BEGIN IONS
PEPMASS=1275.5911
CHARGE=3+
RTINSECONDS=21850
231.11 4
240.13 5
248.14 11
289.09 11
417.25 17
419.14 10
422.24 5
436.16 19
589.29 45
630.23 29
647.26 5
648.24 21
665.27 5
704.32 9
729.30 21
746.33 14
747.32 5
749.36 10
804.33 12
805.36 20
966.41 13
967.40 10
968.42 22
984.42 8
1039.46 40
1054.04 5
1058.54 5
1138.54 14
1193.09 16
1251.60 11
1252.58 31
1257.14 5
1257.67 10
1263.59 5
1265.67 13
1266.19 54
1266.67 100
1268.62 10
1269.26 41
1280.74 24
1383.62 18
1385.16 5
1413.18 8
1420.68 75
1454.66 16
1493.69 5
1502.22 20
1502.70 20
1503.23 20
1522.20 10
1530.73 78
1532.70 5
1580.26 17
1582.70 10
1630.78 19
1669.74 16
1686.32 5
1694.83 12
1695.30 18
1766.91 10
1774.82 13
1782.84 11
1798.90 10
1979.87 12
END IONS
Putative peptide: QFC[+57.0215]QTVGYPC[+57.0215]VVRPSYVLSGAAMNVAYTDGDLER as its M+1 isotope, probability 90%
Chemical formula: C166H255N45O53S3 | Monoisotopic mass: 3822.7804 Da | Share of listed intensity explained: 65% | Bonds covered: 21 of 33 | Source protein: Multifunctional protein CAD (CAD, P27708) | Species: Homo sapiens | Observed mass: 3823.751 Da (M+1 peak)
Ions assigned:
* 248.14 = a2
* 289.09 = int C[+57.0215]Q
* 417.25 = y3
* 419.14 = b3-NH3
* 436.16 = b3
* 589.29 = y5
* 647.26 = b5-H2O
* 648.24 = b5-NH3
* 665.27 = b5
* 704.32 = y6
* 746.33 = b6-H2O
* 747.32 = b6-NH3
* 804.33 = b7-NH3
* 805.36 = y7
* 966.41 = b8-H2O
* 967.40 = b8-NH3
* 968.42 = y8
* 984.42 = b8
* 1039.46 = y9
* 1138.54 = y10
* 1193.09 = y22²⁺
* 1252.58 = y11
* 1269.26 = parent-H2O³⁺
* 1383.62 = y12
* 1420.68 = y26²⁺
* 1454.66 = y13
* 1493.69 = y27-NH3²⁺
* 1502.22 = y27²⁺
* 1522.20 = y28-NH3²⁺
* 1530.73 = y28²⁺
* 1580.26 = y29²⁺
* 1582.70 = y15
* 1630.78 = y30²⁺
* 1669.74 = y16
* 1686.32 = y31-NH3²⁺
* 1694.83 = y31²⁺
* 1695.30 = b31-H2O²⁺
* 1774.82 = y32²⁺
* 1782.84 = y17

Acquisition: The sample originates from Homo sapiens. Proteins were subjected to digestion with trypsin. The peptide ions were fragmented by HCD.